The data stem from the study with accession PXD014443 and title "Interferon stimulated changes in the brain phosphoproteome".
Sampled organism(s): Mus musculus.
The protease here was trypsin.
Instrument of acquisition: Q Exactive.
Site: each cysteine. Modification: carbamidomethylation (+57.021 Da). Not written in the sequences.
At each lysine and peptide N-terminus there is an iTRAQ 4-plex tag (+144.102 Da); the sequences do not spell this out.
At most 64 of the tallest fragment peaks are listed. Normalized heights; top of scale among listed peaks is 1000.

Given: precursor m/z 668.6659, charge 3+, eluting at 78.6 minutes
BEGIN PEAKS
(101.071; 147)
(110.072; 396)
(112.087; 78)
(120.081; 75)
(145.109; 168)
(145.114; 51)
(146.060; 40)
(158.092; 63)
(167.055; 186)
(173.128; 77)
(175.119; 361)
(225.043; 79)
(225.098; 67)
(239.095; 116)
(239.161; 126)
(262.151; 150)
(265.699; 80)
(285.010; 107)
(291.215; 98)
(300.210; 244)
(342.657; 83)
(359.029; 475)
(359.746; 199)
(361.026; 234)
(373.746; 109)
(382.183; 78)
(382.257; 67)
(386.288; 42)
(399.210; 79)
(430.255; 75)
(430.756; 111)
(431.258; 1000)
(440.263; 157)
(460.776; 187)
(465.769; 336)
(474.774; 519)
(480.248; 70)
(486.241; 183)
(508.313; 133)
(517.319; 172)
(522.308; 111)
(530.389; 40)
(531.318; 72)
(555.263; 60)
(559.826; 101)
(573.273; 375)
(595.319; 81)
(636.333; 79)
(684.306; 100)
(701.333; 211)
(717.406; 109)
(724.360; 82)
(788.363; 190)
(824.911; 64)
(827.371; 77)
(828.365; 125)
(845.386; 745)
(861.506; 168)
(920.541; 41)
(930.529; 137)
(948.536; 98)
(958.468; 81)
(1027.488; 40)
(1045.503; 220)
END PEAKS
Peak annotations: 175.12: y1, 262.15: y2, 399.21: y3, 486.24: y4, 573.27: y5, 701.33: y6, 788.36: y7, 845.39: y8, 958.47: y9, 1045.50: y10, 530.39: b2, 265.70: b2(2+), 480.25: b5(2+), 158.09: y1-NH3, 382.18: y3-NH3, 555.26: y5-H2O, 684.31: y6-NH3, 342.66: y6-NH3(2+), 827.37: y8-H2O, 828.37: y8-NH3, 1027.49: y10-H2O, 824.91: y14-H3PO4(2+), 300.21: b3-H3PO4(2+), 373.75: b4-H3PO4(2+), 861.51: b5-H3PO4, 431.26: b5-H3PO4(2+), 948.54: b6-H3PO4, 474.77: b6-H3PO4(2+), 531.32: b7-H3PO4(2+), 559.83: b8-H3PO4(2+), 225.10: internal-SH, 101.07: imm(Q), 110.07: imm(H), 112.09: imm(R-NH3), 120.08: imm(F), 145.11: cleaved tag
Leading candidate: IKS(ph)FDSLGSQSSHSR, probability 0.99
Mods: phosphorylation on S3
Precursor mass error: +2.1 ppm
Intensity explained: 64%
Cleavages seen: 11 of 14
Organism: Mus musculus
Neutral mass: 2002.976 Da
Order not shown by the fragments: I1-K2, S3-D5